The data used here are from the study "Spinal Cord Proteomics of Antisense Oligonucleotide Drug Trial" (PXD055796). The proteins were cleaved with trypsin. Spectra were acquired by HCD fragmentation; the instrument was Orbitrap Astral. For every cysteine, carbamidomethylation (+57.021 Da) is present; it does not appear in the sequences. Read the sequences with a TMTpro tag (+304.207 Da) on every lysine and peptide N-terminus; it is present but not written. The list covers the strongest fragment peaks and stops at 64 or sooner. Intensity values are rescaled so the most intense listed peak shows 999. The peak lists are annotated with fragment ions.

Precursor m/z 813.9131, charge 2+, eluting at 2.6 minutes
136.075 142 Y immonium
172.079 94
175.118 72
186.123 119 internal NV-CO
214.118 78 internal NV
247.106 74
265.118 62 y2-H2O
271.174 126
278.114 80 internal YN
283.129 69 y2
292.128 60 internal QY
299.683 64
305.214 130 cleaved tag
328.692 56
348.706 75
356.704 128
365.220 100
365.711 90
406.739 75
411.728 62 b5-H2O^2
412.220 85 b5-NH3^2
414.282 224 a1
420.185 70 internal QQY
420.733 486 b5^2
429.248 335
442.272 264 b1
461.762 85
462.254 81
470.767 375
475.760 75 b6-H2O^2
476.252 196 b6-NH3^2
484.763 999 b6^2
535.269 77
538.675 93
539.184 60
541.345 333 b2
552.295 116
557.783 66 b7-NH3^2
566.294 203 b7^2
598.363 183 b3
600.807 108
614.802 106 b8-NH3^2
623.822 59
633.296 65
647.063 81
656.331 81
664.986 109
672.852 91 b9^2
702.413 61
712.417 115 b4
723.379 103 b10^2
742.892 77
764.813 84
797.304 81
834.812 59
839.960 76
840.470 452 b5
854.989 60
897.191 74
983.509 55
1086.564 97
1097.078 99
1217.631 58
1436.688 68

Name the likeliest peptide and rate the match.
{"HVGNQQYNVTY": "99%"}

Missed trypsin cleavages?
None were missed.

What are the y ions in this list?
y2.